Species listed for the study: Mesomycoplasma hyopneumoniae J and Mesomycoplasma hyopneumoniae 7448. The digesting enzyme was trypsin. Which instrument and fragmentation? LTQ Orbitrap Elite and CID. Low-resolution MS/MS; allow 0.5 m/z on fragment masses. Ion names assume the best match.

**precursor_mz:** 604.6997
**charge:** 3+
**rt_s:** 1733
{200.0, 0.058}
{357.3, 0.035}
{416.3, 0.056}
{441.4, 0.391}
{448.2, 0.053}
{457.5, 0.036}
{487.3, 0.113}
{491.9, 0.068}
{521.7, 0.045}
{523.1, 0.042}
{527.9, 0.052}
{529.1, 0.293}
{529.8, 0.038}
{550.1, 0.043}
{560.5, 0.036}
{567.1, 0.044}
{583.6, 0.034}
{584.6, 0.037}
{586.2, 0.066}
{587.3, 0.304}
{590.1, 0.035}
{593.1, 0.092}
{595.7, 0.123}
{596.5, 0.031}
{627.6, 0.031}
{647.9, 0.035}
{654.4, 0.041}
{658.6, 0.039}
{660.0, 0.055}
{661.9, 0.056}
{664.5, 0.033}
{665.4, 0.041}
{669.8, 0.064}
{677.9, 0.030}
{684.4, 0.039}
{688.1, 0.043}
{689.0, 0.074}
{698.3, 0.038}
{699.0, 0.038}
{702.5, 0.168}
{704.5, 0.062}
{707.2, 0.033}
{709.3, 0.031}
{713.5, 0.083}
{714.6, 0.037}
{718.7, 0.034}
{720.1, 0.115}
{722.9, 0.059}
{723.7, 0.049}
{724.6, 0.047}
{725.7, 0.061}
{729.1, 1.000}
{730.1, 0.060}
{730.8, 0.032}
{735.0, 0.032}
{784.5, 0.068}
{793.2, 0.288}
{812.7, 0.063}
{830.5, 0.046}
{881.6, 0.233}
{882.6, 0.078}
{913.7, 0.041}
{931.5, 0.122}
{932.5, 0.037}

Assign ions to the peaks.
y3 +LKR 416.3
y4 +A 487.3
y6 +LI 713.5
y7 +A 784.5
y8 +P 881.6
y8++ 441.4
y9++ +T 491.9
y13++ 729.1
y14++ +K 793.2
y14+++ 529.1
b7 830.5
b8 +T 931.5
y13-H2O++ 720.1
y6 13C 714.6
y8 13C 882.6
b8 13C 932.5

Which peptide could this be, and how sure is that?
  NIKPETFTPALIALKR, probability 0.99